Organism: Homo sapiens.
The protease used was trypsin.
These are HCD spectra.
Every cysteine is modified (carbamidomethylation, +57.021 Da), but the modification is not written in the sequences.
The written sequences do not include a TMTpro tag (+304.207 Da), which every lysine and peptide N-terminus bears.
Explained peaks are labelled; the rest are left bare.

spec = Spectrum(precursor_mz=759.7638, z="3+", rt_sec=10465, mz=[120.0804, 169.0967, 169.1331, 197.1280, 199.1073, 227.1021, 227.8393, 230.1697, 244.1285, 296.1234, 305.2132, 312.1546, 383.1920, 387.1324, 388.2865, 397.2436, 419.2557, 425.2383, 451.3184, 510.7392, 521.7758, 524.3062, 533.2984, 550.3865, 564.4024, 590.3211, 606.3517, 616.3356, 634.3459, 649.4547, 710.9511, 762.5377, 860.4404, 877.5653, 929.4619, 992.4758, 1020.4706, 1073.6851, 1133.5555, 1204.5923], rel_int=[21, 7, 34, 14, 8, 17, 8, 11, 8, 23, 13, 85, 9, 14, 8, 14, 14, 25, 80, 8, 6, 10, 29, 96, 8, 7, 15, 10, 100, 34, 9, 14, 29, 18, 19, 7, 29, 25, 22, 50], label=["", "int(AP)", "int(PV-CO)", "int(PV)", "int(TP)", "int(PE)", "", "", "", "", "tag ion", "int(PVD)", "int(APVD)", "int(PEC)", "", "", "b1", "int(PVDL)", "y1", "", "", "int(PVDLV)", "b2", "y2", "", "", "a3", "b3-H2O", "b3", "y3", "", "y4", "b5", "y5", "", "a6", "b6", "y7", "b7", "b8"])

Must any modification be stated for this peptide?
The answer is no.

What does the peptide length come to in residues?
15 residues in total.

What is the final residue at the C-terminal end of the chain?
K (lysine).

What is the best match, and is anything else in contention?
NNTPECLAPVDLVVK (prob. 99%)

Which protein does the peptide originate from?
Abasic site processing protein HMCES (HMCES, Q96FZ2), residues 261 to 275.

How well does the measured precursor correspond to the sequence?
Theoretical m/z = 759.7638, thus error = 0.0 ppm.

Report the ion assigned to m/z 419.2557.
m/z 419.2557 represents b1, namely the first residue (N), charge 1+.